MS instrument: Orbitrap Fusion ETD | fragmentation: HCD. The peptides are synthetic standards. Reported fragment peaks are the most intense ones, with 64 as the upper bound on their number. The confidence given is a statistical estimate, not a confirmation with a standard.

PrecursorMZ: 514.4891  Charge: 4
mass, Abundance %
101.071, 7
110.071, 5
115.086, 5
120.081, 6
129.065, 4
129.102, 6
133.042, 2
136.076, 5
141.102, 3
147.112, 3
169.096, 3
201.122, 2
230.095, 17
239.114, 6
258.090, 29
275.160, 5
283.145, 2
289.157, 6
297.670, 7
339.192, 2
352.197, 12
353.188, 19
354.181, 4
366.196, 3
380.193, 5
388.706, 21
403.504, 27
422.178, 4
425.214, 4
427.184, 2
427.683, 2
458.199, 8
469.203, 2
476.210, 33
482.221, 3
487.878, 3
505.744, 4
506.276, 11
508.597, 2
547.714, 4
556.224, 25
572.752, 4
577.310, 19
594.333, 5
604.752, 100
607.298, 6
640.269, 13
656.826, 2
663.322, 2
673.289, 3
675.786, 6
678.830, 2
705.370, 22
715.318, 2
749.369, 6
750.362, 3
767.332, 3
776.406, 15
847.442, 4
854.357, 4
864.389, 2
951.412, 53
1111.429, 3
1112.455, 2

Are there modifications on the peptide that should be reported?
Yes. On the peptide: carbamidomethylation on C11, carbamidomethylation on C14 and carbamidomethylation on C18.

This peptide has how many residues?
A total of 19 residues.

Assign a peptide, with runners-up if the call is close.
THLPGAQAAPC(cam)PSC(cam)GKSC(cam)R (99%)

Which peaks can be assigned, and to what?
101.07,imm. Q
110.07,imm. H
129.07,internal GA
133.04,imm. C(cam)
141.10,internal AP-CO
169.10,internal AP
230.10,internal PC(cam)-CO
239.11,b2
258.09,internal PC(cam)
289.16,b6²⁺
352.20,b3
353.19,b7²⁺
354.18,internal PGAQ
380.19,b8-NH3²⁺
388.71,b8²⁺
403.50,y10³⁺
422.18,y3
425.21,internal PGAQA
427.18,y11³⁺
427.68,y7²⁺
476.21,y8²⁺
506.28,b5
547.71,y9-NH3²⁺
556.22,y9²⁺
577.31,b6
604.75,y10²⁺
607.30,y5
640.27,y11²⁺
675.79,y12²⁺
705.37,b7
767.33,y6
776.41,b8
847.44,b9
854.36,y7
951.41,y8

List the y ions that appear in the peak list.
y3, y5, y6, y7, y8, y9, y10, y11 and y12.

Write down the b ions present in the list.
b2, b3, b5, b6, b7, b8 and b9.